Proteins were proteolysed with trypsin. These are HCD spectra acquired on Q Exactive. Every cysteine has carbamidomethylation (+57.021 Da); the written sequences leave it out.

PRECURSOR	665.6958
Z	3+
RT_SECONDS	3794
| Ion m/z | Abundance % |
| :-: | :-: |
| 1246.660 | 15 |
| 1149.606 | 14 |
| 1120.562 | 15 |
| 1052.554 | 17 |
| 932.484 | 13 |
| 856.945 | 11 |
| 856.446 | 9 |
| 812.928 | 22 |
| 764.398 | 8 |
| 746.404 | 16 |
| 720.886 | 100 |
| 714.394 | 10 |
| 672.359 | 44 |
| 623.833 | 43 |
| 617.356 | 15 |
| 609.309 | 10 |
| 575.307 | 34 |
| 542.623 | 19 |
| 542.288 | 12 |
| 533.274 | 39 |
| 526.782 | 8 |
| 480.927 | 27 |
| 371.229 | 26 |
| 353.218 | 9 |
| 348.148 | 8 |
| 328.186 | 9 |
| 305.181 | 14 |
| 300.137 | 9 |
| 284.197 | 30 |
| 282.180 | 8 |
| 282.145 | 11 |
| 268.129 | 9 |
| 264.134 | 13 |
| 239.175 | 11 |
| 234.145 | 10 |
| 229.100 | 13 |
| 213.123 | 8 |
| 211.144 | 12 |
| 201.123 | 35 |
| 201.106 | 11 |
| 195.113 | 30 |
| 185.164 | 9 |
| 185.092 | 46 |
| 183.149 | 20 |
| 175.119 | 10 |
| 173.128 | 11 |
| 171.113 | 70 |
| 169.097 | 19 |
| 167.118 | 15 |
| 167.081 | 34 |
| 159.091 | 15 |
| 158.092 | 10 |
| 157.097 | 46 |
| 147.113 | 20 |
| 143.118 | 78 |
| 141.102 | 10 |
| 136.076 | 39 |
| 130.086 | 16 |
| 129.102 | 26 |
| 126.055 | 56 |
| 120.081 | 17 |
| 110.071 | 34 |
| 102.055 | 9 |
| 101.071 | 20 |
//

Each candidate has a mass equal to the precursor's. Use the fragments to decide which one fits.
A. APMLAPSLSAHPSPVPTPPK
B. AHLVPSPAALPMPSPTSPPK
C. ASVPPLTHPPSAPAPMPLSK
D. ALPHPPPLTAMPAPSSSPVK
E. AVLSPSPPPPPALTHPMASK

Answer: E

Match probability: 99%
Fragment annotation:
147.11  y1 +K
234.15  y2 +S
305.18  y3 +A
533.27  y5 +PM
1052.55  y10
526.78  y10^2+
1149.61  y11 +P
575.31  y11^2+
1246.66  y12 +P
623.83  y12^2+
672.36  y13^2+ +P
720.89  y14^2+ +P
764.40  y15^2+ +S
812.93  y16^2+ +P
856.45  y17^2+ +S
171.11  b2 +AV
284.20  b3 +L
371.23  b4 +S
129.10  y1-H2O
130.09  y1-NH3
353.22  b4-H2O
143.12  a2
141.10  PA-CO internal
157.10  SP-CO internal
167.08  SP-H2O internal
167.12  PP-CO internal
169.10  PA internal
173.13  LS-CO internal
185.09  SP internal
195.11  PP internal
201.11  PM-CO internal
201.12  LS internal
229.10  PM internal
264.13  PSP-H2O internal
282.15  PSP internal
282.18  PAL internal
300.14  PMA internal
110.07  imm. H
856.95  y17^2+ iso1